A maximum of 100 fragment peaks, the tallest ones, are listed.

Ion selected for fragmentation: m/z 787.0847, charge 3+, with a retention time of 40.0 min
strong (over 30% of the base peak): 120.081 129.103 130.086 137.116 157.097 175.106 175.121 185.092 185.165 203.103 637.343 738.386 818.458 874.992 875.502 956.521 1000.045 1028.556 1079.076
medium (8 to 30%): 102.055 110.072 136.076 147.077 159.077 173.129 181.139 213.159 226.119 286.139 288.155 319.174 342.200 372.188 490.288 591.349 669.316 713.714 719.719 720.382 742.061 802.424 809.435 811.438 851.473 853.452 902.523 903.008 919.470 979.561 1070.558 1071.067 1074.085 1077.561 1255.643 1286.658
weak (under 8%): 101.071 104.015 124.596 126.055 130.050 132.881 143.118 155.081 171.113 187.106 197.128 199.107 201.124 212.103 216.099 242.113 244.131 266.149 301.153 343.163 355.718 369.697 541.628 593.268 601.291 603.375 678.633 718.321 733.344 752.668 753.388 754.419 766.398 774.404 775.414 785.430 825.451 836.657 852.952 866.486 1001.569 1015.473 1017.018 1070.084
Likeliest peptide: TTTGSYIANRVTDKLTPIHDR, probability 99%
Precursor mass error: +1.3 ppm
Matched intensity: 59%
Backbone bonds with an ion: 11 of 20
Neutral mass: 2358.232 Da
Residues whose order the peaks leave open: A8-D13, P17-D20
Labelled peaks: {"immonium H": 110.072, "immonium Y": 136.076, "int TG": 159.077, "int TP-28": 171.113, "int VT-28": 173.129, "a2": 175.106, "y1": 175.121, "b2-18": 185.092, "int TP": 199.107, "int VT": 201.124, "b2": 203.103, "int DK": 244.131, "b3-18": 286.139, "y5^2": 319.174, "b4-18": 343.163, "y6^2": 369.697, "y8^2": 490.288, "b6-18": 593.268, "y5": 637.343, "y19^3": 719.719, "y6-18": 720.382, "y6": 738.386, "y13-17^2": 774.404, "b15-18^2": 802.424, "y14-18^2": 809.435, "b15^2": 811.438, "y14^2": 818.458, "y7": 851.473, "b16-18^2": 852.952, "b16-17^2": 853.452, "y15-17^2": 866.486, "y15^2": 874.992, "y15^2 isotope": 875.502, "y16^2": 956.521, "y8": 979.561, "y17^2": 1000.045, "y18^2": 1028.556, "y19-18^2": 1070.084, "y19-17^2": 1070.558, "y9-17": 1077.561, "y19^2": 1079.076}

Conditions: The sample was taken from Homo sapiens. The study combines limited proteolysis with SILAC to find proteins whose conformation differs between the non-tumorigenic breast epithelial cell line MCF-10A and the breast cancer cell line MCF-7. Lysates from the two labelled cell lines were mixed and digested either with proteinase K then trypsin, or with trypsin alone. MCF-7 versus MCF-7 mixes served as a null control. Sample conditions: strain: MCF-7; material: cell lysate; method: SILAC, Q Exactive; silac pair: MCF-7 vs MCF-7 control. The digest was prepared with trypsin. Fragmentation was carried out by HCD.